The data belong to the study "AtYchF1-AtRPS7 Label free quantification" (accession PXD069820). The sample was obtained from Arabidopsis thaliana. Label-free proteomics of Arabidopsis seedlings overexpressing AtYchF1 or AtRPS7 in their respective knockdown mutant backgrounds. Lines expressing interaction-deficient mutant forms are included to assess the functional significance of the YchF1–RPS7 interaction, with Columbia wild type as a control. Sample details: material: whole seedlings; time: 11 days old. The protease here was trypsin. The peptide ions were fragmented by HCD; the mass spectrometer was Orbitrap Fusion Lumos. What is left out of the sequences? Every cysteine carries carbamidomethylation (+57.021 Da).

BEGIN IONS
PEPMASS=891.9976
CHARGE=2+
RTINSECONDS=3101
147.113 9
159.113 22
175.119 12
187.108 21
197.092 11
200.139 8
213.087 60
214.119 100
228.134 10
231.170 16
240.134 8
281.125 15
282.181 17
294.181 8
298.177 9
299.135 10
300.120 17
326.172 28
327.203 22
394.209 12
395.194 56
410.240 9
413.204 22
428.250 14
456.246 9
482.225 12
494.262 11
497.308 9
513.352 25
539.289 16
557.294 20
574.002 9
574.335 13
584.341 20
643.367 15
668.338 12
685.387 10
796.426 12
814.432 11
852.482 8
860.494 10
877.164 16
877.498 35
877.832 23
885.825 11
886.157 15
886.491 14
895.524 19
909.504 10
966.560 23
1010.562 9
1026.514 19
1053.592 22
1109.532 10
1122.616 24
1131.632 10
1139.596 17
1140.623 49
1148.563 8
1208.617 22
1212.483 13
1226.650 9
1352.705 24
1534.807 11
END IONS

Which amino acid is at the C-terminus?
L/I, that is, leucine or isoleucine.

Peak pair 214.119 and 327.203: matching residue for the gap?
The residue matching the gap of 113.084 is leucine or isoleucine (L/I), residue mass 113.084.

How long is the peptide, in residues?
17 residues.

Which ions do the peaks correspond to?
y2 +VL = 231.170; y6 = 643.367; b2 +VN = 214.119; b3 +I = 327.203; b4 +T = 428.250; b5 +E = 557.294; b6 +K = 685.387; b8 +PI = 895.524; b9 +A = 966.560; b10 +S = 1053.592; b11 +S = 1140.623; b13 +PD = 1352.705; b2-17 = 197.092; b4-18 = 410.240; b11-18 = 1122.616; b13-17(2+) = 668.338; b15-18 = 1534.807; internal PIA = 282.181; internal SPD = 300.120; internal PDL = 326.172; internal SPDL = 413.204; internal TEKP = 456.246

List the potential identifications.
VNITEKPIASSPDLSVL, very high, 99%

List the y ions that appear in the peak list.
y2 and y6.